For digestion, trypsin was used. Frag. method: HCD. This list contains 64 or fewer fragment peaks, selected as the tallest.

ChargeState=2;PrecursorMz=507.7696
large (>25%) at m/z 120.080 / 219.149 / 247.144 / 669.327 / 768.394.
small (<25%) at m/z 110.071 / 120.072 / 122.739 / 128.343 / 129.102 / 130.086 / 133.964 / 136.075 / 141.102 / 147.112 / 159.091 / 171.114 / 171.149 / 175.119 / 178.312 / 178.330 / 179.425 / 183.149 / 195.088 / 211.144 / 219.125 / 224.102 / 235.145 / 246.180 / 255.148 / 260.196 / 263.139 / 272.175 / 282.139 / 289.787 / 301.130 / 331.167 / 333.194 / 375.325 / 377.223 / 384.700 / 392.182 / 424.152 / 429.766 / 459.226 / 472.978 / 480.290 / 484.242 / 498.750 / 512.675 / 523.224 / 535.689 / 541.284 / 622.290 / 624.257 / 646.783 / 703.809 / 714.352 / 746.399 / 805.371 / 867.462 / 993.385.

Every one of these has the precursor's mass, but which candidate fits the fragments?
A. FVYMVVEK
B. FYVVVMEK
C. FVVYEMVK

C, namely FVVYEMVK.

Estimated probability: 99%
Marked peaks: 768.39 y6, 219.15 a2, 120.08 immonium F, 247.14 b2, 669.33 y5, 867.46 y7, 147.11 y1, 523.22 int VYEM, 377.22 y3, 392.18 int VYE, 424.15 int YEM, 136.08 immonium Y, 246.18 y2, 129.10 y1-H2O, 130.09 y1-NH3, 263.14 int VY, 384.70 y6(2+), 235.15 int VY-CO